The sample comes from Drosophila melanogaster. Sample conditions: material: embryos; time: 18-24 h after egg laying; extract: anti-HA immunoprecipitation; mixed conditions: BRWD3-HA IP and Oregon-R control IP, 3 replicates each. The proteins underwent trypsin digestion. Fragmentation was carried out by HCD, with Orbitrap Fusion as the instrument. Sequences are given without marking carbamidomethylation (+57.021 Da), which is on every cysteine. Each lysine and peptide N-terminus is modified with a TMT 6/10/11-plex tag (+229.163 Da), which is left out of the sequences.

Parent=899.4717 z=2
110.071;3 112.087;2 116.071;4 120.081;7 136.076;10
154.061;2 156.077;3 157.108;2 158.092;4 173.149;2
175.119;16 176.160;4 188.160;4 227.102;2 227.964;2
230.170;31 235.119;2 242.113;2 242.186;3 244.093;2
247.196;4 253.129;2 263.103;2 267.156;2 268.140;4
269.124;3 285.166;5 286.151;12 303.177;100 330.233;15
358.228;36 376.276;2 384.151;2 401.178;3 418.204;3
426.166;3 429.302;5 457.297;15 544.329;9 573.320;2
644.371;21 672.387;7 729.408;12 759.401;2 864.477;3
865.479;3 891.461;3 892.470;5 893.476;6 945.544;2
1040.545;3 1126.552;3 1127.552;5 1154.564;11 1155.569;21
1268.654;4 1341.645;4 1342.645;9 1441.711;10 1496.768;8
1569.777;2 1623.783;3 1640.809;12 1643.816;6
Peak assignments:
175.119 → y1 +R
303.177 → y2 +Q
418.204 → y3 +D
644.371 → y5 +IL
759.401 → y6 +D
1126.552 → y9 +GYF
1341.645 → y11 +SQ
358.228 → b1 +Q
457.297 → b2 +V
544.329 → b3 +S
672.387 → b4 +Q
729.408 → b5 +G
892.470 → b6 +Y
1154.564 → b8 +FD
157.108 → y1-H2O
158.092 → y1-NH3
285.166 → y2-H2O
286.151 → y2-NH3
401.178 → y3-NH3
330.233 → a1
429.302 → a2
864.477 → a6
244.093 → internal-DQ
263.103 → internal-FD
426.166 → internal-YFD
112.087 → immonium R-NH3
120.081 → immonium F
136.076 → immonium Y
230.170 → intact tag
865.479 → a6 M+1
Call: QVSQGYFDILDQR
Confidence: 99%
Could also be: none
Modified residues: only the fixed ones; Formula: C77[13C]4H125N20[15N]O25; Monoisotopic mass: 1796.9260 Da; Mass error: +1.6 ppm; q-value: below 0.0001; Species: Drosophila melanogaster; Measured neutral mass: 1796.929 Da; Residues the ladder does not order: none